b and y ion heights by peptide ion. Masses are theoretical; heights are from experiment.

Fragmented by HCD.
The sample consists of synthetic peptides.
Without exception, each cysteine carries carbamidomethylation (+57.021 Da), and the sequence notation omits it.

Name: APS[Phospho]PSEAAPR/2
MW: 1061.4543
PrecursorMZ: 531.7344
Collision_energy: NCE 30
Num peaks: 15
169.097 210 b2
175.119 80 y1
272.172 150 y2
336.096 330 b3
343.209 160 y3
364.190 170 y7++
414.246 280 y4
496.216 999 y9++
543.289 240 y5
630.321 160 y6
649.223 20 b6
720.260 20 b7
727.373 909 y7
791.297 10 b8
894.372 160 y8

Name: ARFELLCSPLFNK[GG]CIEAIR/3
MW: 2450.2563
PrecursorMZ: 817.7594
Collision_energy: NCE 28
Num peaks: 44
175.119 360 y1
228.146 20 b2
288.203 130 y2
359.240 310 y3
365.716 100 b6++
445.731 60 b7++
488.283 380 y4
502.271 240 y7++
504.257 150 b4
537.774 110 b9++
559.293 330 y8++
594.316 80 b10++
601.367 300 y5
617.341 270 b5
632.827 460 y9++
667.850 40 b11++
689.369 40 y10++
724.871 40 b12++
730.425 500 b6
737.895 689 y11++
761.397 999 y6
781.411 210 y12++
845.940 200 b13++
861.427 70 y13++
890.455 310 b7
917.969 60 y14++
925.956 50 b14++
974.511 40 y15++
977.487 849 b8
982.498 40 b15++
1003.535 420 y7
1039.032 30 y16++
1047.019 60 b16++
1074.540 50 b9
1082.537 60 b17++
1117.578 639 y8
1139.080 50 b18++
1187.624 629 b10
1264.647 470 y9
1334.693 230 b11
1377.731 90 y10
1448.735 110 b12
1474.783 130 y11
1561.816 40 y12

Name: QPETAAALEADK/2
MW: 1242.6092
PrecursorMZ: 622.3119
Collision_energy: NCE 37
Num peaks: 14
147.113 669 y1
226.119 230 b2
262.140 819 y2
333.177 999 y3
355.161 170 b3
462.219 589 y4
575.304 490 y5
646.341 599 y6
717.378 779 y7
788.415 450 y8
889.463 230 y9
1018.505 180 y10
1097.511 30 b11
1115.558 10 y11

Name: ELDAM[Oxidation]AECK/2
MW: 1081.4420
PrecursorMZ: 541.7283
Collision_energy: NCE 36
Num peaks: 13
147.113 160 y1
243.134 60 b2
307.143 999 y2
327.633 30 y5++
358.161 20 b3
363.151 40 y6++
436.186 200 y3
507.223 659 y4
654.259 340 y5
725.296 240 y6
776.313 559 b7
840.323 400 y7
953.407 20 y8

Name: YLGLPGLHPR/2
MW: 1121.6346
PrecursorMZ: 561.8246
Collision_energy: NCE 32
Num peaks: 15
175.119 10 y1
272.172 60 y2
277.155 220 b2
334.176 519 b3
338.698 210 y6++
395.240 20 y7++
409.231 30 y3
447.260 10 b4
480.293 10 y9++
522.315 10 y4
579.336 50 y5
676.389 999 y6
789.473 30 y7
846.494 370 y8
959.578 20 y9

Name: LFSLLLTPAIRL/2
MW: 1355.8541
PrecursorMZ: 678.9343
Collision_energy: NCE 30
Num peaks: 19
132.102 20 y1
261.160 300 b2
288.203 50 y2
335.716 10 y6++
348.192 350 b3
401.287 10 y3
461.276 140 b4
472.324 10 y4
569.377 629 y5
574.360 80 b5
613.387 20 b11++
670.425 779 y6
687.444 10 b6
783.509 999 y7
788.492 10 b7
896.593 579 y8
1009.677 130 y9
1096.709 420 y10
1243.777 30 y11

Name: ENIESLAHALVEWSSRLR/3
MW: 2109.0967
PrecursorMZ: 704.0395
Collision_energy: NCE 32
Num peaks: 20
175.119 60 y1
244.093 519 b2
288.203 10 y2
357.177 90 b3
402.727 80 y6++
467.249 10 y7++
486.219 20 b4
516.783 30 y8++
573.325 60 y9++
608.844 160 y10++
618.368 10 y5
677.373 380 y11++
712.891 569 y12++
769.434 300 y13++
804.448 120 y6
812.950 919 y14++
877.471 999 y15++
934.013 340 y16++
991.034 20 y17++
1032.558 10 y8

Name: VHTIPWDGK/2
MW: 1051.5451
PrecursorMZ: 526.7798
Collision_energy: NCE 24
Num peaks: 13
147.113 40 y1
204.134 260 y2
237.135 909 b2
319.161 40 y3
338.182 170 b3
451.266 130 b4
477.246 569 y8++
602.293 559 y5
715.377 170 y6
816.425 999 y7
849.425 100 b7
906.447 10 b8
953.484 20 y8

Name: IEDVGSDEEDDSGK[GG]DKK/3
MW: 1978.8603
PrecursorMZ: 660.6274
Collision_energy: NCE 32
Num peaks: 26
147.113 70 y1
243.134 430 b2
275.208 210 y2
358.161 420 b3
390.235 80 y3
446.230 30 y7++
503.744 30 y8++
568.265 60 y9++
632.373 40 y4
632.786 100 y10++
689.394 90 y5
690.300 140 y11++
716.310 30 b7
733.816 200 y12++
762.326 999 y13++
776.426 280 y6
811.861 450 y14++
869.374 739 y15++
891.453 230 y7
933.895 360 y16++
1006.480 240 y8
1135.523 180 y9
1264.565 130 y10
1379.592 120 y11
1466.624 40 y12
1523.646 110 y13

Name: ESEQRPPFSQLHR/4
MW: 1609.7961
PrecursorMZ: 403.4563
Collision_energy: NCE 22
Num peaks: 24
156.593 20 y2++
175.119 90 y1
213.135 30 y3++
217.082 60 b2
277.164 30 y4++
295.496 30 y7+++
312.178 190 y2
320.680 140 y5++
327.847 280 y8+++
379.881 999 y9+++
394.214 150 y6++
422.567 719 y10+++
425.262 210 y3
442.741 649 y7++
465.581 170 y11+++
491.267 729 y8++
494.592 140 y12+++
553.320 100 y4
569.317 60 y9++
633.347 90 y10++
640.353 200 y5
787.421 50 y6
824.390 20 b7
884.474 20 y7

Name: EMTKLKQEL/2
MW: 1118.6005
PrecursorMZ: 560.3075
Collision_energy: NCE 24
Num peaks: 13
132.102 260 y1
261.090 280 b2
261.145 180 y2
389.203 250 y3
430.266 519 y7++
494.760 909 b8++
495.786 290 y8++
517.298 450 y4
603.317 290 b5
630.382 400 y5
731.412 200 b6
758.477 350 y6
859.525 999 y7

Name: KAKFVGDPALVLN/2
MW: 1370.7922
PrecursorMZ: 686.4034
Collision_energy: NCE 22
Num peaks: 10
246.145 160 y2
345.213 80 y3
514.300 320 b10++
563.835 999 b11++
574.371 80 b5
620.377 759 b12++
626.387 160 y6
746.420 200 b7
1027.594 160 b10
1126.662 160 b11

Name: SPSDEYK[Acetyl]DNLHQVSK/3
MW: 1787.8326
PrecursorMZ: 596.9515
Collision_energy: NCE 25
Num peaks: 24
147.113 55 y1
185.092 211 b2
234.145 55 y2
272.124 33 b3
299.669 22 y5++
333.213 22 y3
387.151 22 b4
413.233 55 y7++
461.272 33 y4
470.746 33 y8++
516.194 33 b5
555.799 100 y9++
598.331 67 y5
637.330 200 y10++
701.852 211 y11++
728.821 55 b12++
759.365 289 y12++
778.355 44 b13++
802.881 999 y13++
821.871 55 b14++
825.458 11 y7
851.408 78 y14++
940.485 33 y8
964.389 22 b8